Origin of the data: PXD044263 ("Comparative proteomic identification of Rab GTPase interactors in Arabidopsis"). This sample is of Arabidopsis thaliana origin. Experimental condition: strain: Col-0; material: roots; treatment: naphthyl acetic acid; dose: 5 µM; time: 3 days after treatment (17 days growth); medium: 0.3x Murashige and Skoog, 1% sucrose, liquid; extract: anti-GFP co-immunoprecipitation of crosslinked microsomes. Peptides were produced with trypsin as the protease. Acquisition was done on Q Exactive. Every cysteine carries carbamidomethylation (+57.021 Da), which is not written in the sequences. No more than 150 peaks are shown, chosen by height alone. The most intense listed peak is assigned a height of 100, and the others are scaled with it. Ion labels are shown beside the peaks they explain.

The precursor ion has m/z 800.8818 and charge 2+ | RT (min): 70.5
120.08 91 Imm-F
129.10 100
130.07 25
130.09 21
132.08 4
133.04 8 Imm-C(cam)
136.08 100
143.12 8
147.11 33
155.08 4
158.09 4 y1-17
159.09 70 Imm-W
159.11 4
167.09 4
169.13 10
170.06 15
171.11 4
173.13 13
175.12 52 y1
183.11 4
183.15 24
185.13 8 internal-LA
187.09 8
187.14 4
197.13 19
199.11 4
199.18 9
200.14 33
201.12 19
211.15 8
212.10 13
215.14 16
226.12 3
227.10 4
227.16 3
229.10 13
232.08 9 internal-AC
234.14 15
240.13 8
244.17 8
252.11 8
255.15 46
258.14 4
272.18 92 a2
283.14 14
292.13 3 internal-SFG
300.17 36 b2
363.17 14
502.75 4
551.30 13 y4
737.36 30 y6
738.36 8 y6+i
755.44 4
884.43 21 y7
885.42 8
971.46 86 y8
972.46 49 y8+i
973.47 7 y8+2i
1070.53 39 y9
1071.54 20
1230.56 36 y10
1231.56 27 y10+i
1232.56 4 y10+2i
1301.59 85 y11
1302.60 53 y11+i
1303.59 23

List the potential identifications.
{"WLACVSFGEQTFR": "99%"}

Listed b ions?
b2.

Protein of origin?
Phosphatidylserine decarboxylase proenzyme 2 (PSD2, F4KAK5), residues 70 to 82; the same sequence is also encoded elsewhere (other genes: 1).

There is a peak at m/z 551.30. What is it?
You are looking at y4 at m/z 551.30, which corresponds to the last 4 residues (QTFR), charge 1+.

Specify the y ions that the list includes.
y1, y4, y6, y7, y8, y9, y10 and y11.